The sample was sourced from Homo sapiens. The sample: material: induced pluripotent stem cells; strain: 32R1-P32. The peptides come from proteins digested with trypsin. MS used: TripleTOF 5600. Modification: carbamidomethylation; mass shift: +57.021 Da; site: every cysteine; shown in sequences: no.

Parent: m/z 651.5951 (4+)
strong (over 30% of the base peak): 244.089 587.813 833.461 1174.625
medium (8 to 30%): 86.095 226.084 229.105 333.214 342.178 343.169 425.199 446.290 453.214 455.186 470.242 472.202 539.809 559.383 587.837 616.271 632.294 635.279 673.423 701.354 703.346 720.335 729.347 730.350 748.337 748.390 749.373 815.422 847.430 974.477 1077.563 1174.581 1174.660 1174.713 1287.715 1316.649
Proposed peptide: DQVEYLVQQNVIPPFCNLLSVK
Conf.: 99%
Also possible: nothing close
Modified residues: only the fixed ones; Formula: C118H187N29O35S; Theoretical neutral mass: 2602.3465 Da; Cleavages seen: 13 of 21; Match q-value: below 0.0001; Protein match: Importin subunit alpha-4 (KPNA3, O00505); Protein's organism: Homo sapiens; Precursor neutral mass: 2602.351 Da; Stretches of unproven order: D1-Q2, V3-E4, Q8-V11, P14-F15, S20-K22
Peaks accounted for: 333.214 -> y3 | 446.290 -> y4 | 559.383 -> y5 | 673.423 -> y6 | 833.461 -> y7 | 1077.563 -> y9 | 1174.625 -> y10 | 587.813 -> y10++ | 1287.715 -> y11 | 244.089 -> b2 | 472.202 -> b4 | 635.279 -> b5 | 748.337 -> b6 | 847.430 -> b7 | 1316.649 -> b11 | 226.084 -> b2-H2O | 455.186 -> b4-NH3 | 730.350 -> b6-H2O | 342.178 -> QNV internal | 86.095 -> Imm-L/I